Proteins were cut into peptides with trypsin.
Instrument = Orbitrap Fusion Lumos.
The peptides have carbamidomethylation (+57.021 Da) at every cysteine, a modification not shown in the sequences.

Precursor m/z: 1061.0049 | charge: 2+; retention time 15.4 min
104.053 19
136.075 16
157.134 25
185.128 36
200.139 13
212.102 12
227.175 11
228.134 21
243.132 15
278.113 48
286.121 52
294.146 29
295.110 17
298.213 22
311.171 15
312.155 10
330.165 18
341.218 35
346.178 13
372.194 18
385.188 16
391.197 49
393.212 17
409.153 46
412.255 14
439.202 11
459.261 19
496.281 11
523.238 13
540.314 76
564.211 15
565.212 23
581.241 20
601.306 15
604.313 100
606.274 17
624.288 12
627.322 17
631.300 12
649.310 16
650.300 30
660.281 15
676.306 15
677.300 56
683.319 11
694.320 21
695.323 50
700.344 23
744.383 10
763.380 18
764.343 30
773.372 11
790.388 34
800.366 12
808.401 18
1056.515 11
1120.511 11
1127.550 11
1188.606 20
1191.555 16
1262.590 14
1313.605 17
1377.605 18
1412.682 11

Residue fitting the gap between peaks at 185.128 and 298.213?
Peak-to-peak difference 113.085; matches leucine or isoleucine (L/I), residue mass 113.084.

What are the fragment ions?
604.313 y5, 540.314 y5-CH4SO, 185.128 b2, 764.343 y6, 294.146 y2, 157.134 a2, 700.344 y6-CH4SO, 298.213 b3, 104.053 Imm-M, 330.165 internal-LES, 1377.605 y12, 627.322 b6-H2O, 393.212 y3, 1191.555 y10, 311.171 internal-PNV, 1262.590 y11, 1127.550 y10-CH4SO, 1412.682 y13-CH4SO, 1120.511 y9, 1056.515 y9-CH4SO, 496.281 b5-H2O, 312.155 internal-LES-H2O, 744.383 b7

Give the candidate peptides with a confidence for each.
1. ALLESMVDAAENLCPNVM[Oxidation]K - confident

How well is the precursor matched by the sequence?
Since the calculated m/z is 1061.0049, the error works out to 0.0 ppm.

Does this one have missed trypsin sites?
Zero.